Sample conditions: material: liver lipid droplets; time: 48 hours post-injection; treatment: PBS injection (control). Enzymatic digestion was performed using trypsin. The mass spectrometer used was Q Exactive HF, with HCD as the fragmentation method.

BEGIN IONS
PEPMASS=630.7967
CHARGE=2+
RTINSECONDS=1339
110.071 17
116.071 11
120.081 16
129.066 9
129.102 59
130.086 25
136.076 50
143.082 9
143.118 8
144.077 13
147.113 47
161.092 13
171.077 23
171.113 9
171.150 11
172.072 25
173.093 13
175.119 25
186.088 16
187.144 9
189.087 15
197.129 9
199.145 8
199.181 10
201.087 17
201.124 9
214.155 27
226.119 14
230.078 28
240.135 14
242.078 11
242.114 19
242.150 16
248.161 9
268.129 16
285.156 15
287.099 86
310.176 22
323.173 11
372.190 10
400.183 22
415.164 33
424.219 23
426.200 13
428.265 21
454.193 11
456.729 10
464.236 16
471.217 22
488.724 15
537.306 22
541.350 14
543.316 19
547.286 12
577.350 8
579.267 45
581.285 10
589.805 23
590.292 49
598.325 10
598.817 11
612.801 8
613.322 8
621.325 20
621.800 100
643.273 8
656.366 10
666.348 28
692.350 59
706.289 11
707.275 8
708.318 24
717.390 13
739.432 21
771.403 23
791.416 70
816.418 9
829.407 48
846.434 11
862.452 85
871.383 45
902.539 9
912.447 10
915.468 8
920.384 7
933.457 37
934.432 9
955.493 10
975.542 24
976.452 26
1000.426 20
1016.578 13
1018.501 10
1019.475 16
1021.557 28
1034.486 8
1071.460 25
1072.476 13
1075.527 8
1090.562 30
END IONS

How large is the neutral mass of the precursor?
That works out to 1259.579 Da: (m/z − 1.00728) × 2.

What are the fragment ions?
mz,ion
129.10,y1-H2O
130.09,y1-NH3
136.08,imm. Y
147.11,y1
186.09,b2
268.13,b3-NH3
285.16,b3
310.18,y2
415.16,b4-NH3
424.22,y3
456.73,y7-CH4SO^2
488.72,y7^2
537.31,y4
621.80,p-H2O^2
666.35,y5
706.29,b6-H2O
707.28,b6-NH3
829.41,y6
912.45,y7-CH4SO
976.45,y7
1075.53,y8

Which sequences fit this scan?
  QGVM[Oxidation]YEINYK | probable, 90%

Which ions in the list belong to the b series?
b2 and b3.

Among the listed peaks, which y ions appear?
y1, y2, y3, y4, y5, y6, y7 and y8.

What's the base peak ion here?
m/z 621.800 = p-H2O^2; the whole peptide after loss of water.